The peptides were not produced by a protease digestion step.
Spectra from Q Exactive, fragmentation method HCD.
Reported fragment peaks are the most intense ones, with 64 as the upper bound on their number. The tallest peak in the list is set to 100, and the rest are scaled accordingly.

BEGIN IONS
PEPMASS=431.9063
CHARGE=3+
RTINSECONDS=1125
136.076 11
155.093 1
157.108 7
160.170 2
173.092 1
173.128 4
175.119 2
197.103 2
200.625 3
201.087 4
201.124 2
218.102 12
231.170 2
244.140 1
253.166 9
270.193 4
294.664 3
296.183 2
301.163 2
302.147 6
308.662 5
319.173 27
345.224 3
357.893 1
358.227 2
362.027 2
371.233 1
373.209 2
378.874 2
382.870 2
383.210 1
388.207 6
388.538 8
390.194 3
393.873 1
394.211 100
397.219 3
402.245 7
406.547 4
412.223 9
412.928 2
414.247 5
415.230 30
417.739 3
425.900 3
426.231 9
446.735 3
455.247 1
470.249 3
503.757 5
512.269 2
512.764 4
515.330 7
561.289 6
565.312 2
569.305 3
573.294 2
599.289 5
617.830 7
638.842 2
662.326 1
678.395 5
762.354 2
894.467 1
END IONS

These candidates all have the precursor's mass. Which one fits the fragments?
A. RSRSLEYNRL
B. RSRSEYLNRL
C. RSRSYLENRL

Answer: B, RSRSEYLNRL. b and y ions with a match: 8 for A, 11 for B and 7 for C.

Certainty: near certain
Fragment ions:
136.076: Imm-Y
426.231: p-NH3 3+
402.245: y3
515.330: y4
678.395: y5
599.289: b5-NH3
308.662: b5 2+
503.757: b8 2+
270.193: y2-H2O
425.900: p-H2O 3+
446.735: b7 2+
569.305: y9 2+
200.625: b3 2+
390.194: b6 2+
470.249: b4-NH3
573.294: b9-NH3 2+
762.354: b6-NH3
894.467: y7
244.140: b2